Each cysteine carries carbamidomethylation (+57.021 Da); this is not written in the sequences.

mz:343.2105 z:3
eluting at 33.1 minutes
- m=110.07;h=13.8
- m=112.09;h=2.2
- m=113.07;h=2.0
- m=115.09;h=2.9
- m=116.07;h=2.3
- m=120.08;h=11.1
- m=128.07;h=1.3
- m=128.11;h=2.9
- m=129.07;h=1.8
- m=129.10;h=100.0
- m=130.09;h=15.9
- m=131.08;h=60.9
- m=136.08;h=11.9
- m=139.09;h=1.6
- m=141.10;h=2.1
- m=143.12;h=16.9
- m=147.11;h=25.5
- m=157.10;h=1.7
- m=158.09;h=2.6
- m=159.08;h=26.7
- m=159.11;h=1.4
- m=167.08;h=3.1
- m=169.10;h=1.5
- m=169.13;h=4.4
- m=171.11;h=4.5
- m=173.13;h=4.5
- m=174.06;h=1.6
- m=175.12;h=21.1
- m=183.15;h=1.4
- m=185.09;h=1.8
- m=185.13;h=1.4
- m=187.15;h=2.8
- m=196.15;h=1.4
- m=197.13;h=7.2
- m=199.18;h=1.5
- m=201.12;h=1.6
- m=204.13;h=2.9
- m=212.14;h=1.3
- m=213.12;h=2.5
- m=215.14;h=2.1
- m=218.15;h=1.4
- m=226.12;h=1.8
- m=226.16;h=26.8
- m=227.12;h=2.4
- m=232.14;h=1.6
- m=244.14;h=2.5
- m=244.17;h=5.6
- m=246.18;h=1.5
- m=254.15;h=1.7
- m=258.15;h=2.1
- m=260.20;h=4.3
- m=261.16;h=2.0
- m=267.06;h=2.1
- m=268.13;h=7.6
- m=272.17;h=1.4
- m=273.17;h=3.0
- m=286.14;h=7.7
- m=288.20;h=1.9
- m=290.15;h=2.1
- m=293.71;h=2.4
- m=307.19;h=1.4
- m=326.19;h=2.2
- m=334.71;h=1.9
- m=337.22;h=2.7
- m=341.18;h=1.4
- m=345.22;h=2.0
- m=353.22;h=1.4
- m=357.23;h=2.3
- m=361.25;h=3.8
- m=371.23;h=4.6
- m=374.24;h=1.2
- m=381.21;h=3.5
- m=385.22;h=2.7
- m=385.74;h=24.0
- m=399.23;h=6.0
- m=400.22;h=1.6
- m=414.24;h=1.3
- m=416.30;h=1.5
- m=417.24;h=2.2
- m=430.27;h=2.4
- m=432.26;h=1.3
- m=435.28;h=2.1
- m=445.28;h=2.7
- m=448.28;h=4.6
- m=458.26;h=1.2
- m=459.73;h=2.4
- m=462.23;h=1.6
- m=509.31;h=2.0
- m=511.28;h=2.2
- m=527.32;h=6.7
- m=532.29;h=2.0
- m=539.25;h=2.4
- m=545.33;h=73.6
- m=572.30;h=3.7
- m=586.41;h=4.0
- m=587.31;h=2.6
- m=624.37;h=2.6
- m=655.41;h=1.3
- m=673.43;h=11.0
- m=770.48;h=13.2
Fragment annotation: 147.11 (y1 +K), 260.20 (y2 +I), 361.25 (y3 +T), 448.28 (y4 +S), 545.33 (y5 +P), 273.17 (y5^2), 673.43 (y6 +K), 337.22 (y6^2), 770.48 (y7 +P), 385.74 (y7^2), 435.28 (y8^2 +V), 159.08 (b2 +SA), 258.15 (b3 +V), 129.10 (y1-H2O), 130.09 (y1-NH3), 527.32 (y5-H2O), 655.41 (y6-H2O), 432.26 (b9-H2O^2), 131.08 (a2), 143.12 (int. AV-CO), 157.10 (int. PS-CO), 167.08 (int. PS-H2O), 169.13 (int. VP-CO), 171.11 (int. AV), 185.09 (int. PS), 187.15 (int. TI-CO), 197.13 (int. VP), 215.14 (int. TI), 226.16 (int. PK), 268.13 (int. PST-H2O), 286.14 (int. PST), 399.23 (int. PSTI), 414.24 (int. KPST), 624.37 (int. PKPSTI)
Peptide: SAVPKPSTIK
Reliability: very high, 99%
Other contenders: none
Chemical formula: C46H82N12O14; Matched intensity: 71%; Bond coverage: 8 of 9; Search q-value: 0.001; Order not fixed by the main ion series: S1-A2

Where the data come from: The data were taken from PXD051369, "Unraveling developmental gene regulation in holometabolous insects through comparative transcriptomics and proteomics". Sample: Bombyx mori. The sample: material: whole animal; time: pupa, day 3 post-pupation; stage: pupa. The peptides result from digestion with trypsin. MS instrument: Orbitrap Exploris 480 | fragmentation: HCD.